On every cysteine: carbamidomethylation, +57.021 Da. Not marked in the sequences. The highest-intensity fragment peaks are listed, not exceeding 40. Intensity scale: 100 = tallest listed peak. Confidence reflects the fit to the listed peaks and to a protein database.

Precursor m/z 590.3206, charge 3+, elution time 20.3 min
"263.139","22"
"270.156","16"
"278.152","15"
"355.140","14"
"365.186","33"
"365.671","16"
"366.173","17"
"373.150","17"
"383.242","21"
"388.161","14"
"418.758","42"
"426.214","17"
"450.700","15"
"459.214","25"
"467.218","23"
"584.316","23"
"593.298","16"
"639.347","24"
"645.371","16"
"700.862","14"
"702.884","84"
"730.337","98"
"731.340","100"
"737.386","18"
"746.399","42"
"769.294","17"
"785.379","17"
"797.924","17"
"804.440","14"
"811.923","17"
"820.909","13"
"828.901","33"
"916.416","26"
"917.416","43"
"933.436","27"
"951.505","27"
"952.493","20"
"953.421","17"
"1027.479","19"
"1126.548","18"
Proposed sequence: RRPEILAPAGDLDSMK
Conf.: fairly high
Modifications: none | Formula: C75H129N23O24S | Explained intensity: 41% | Source protein: Peptidase, U32 family (MXAN_5839, Q1D047) | Location: 4-19 | Precursor neutral mass: 1767.940 Da
Matched peaks:
- 702.884: b13++
- 746.399: b14++
- 418.758: b7++
- 365.186: y3
- 933.436: y9
- 916.416: y9-NH3
- 584.316: p-H2O+++
- 467.218: y9++
- 383.242: b6++
- 737.386: b14-H2O++
- 811.923: b15++
- 797.924: y15-H2O++
- 645.371: b12++
- 593.298: y5
- 270.156: b4++
- 278.152: y2

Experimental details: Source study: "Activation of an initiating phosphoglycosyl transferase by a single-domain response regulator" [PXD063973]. The material is from Myxococcus xanthus DK 1622. Experimental condition: strain: DK1622 background; material: cells. The proteins underwent trypsin digestion. MS2 spectra: HCD, acquired on Orbitrap Exploris 480.